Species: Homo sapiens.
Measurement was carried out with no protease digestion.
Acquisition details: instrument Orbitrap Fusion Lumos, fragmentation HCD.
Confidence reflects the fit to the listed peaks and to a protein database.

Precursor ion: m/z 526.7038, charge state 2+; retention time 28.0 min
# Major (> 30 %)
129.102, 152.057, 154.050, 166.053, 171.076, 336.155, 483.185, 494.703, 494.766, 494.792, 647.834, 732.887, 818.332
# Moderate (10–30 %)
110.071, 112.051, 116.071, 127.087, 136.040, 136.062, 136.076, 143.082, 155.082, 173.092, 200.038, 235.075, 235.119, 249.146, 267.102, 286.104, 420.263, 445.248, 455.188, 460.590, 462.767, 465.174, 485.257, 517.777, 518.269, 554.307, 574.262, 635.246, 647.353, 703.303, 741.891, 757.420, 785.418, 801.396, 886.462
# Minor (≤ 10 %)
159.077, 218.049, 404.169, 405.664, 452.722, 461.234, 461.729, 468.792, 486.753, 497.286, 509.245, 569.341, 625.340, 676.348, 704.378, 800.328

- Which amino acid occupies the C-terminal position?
  Y = tyrosine.

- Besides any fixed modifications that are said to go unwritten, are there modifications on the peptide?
  Yes - oxidation on M2.

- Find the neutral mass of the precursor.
  M = (m/z − 1.00728) × 2 = 1051.393 Da.

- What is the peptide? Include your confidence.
  SM[+15.9949]DETHPGY - high, 99%

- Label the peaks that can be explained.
  818.33,y7
336.16,y3
483.19,y8^2
494.70,p-CH4SO^2
171.08,b2-CH4SO
110.07,imm H
136.08,imm Y
574.26,y5
703.30,y6
235.08,b2
286.10,b3-CH4SO
800.33,y7-H2O

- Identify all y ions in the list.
  y3, y5, y6, y7 and y8.

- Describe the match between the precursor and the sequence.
  Theory gives m/z 526.7031; the error is then +1.3 ppm.

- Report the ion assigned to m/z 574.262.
  The m/z 574.262 peak is y5, meaning the last 5 residues (THPGY), charge 1+.